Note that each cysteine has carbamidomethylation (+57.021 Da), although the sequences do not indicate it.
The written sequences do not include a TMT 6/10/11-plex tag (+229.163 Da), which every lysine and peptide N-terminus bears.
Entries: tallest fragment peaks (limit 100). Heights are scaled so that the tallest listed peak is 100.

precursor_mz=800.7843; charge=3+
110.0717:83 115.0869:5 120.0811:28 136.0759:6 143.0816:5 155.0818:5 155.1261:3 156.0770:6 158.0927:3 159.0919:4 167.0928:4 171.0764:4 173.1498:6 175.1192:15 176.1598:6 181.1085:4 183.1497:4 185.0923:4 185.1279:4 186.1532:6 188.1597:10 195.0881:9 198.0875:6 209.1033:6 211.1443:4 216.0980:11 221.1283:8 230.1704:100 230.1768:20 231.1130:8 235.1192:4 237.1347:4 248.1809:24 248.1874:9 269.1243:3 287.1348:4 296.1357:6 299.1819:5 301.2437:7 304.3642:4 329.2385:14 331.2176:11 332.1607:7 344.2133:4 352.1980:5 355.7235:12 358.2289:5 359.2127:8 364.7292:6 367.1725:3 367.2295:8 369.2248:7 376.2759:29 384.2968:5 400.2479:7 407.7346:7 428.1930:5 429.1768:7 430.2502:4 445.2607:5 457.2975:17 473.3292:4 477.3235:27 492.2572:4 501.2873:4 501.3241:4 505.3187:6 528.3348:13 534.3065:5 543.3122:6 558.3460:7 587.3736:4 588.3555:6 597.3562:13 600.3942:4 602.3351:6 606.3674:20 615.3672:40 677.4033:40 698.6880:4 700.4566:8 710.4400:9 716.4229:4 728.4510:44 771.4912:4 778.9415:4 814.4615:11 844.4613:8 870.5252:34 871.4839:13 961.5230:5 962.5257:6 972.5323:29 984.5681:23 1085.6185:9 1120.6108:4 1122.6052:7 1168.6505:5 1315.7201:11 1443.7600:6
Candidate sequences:
1) VQASLAANTFT(-h2o)ITGHAETK: 40%
2) VQASLAANT(-h2o)FTITGHAETK: 40%
3) something unlisted: 20%
Protein's organism: Homo sapiens
Fragment annotation, assuming the first: 110.07 is immonium H | 115.09 is internal AA-28 | 120.08 is immonium F | 143.08 is internal AA | 167.09 is internal GH-28 | 181.11 is internal HA-28 | 185.13 is internal LA | 195.09 is internal GH | 198.09 is internal NT-18 | 209.10 is internal HA | 216.10 is internal NT | 230.17 is intact tag | 231.11 is internal FT(-h2o) | 269.12 is internal QAS-18 | 287.13 is internal QAS | 296.14 is internal TGH | 301.24 is a1 | 329.24 is b1 | 332.16 is internal TFT(-h2o) | 367.17 is internal TGHA | 376.28 is y1 | 407.73 is y5(2+) | 457.30 is b2 | 477.32 is y2 | 528.33 is b3 | 534.31 is y8-18(2+) | 543.31 is y8(2+) | 587.37 is a4 | 588.36 is y3-18 | 597.36 is b4-18 | 606.37 is y3 | 615.37 is b4 | 677.40 is y4 | 700.46 is a5 | 710.44 is b5-18 | 728.45 is b5 | 814.46 is y5 | 870.53 is b7 | 871.48 is y6 | 972.53 is y7 | 984.57 is b8 | 1085.62 is b9 | 1168.65 is y9 | 1315.72 is b11

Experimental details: Sample: Homo sapiens. Methanol/chloroform precipitation, urea lysis, LysC/trypsin digestion, C18 SepPak desalting, TMT labelling, pooling, high-pH reversed-phase fractionation (8 fractions); Q Exactive HF. The proteins were cleaved with trypsin. Instrument and fragmentation method: Q Exactive HF, HCD.